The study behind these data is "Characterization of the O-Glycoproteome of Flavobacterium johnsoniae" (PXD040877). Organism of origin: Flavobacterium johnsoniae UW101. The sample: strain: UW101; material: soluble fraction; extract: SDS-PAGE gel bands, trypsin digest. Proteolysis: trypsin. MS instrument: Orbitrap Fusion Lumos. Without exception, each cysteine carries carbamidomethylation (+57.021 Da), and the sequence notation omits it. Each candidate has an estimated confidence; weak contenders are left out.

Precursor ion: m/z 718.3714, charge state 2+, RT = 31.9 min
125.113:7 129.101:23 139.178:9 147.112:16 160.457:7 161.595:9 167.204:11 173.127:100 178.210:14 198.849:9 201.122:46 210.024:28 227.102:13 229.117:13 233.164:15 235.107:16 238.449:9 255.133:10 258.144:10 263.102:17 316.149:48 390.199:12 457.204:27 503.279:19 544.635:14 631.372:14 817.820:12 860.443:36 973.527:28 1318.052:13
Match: SLDFLNDKLNEK
Certainty: 99%
Other contenders: -
Elemental formula: C63H102N16O22 | Mass error: -5.0 ppm | Share of listed intensity explained: 66% | Protein: MOSC domain containing protein (Fjoh_1596, A5FJI7) | Residues: 159-170 | Neutral mass: 1434.728 Da | Order taken from the database: S1-L2, N6-D7, N10-E11
Fragment ions:
  147.112 y1
  390.199 y3
  503.279 y4
  631.372 y5
  860.443 y7
  973.527 y8
  201.122 b2
  316.149 b3
  129.101 y1-H2O
  258.144 y2-H2O
  173.127 a2
  229.117 internal LD
  235.107 internal DF-CO
  263.102 internal DF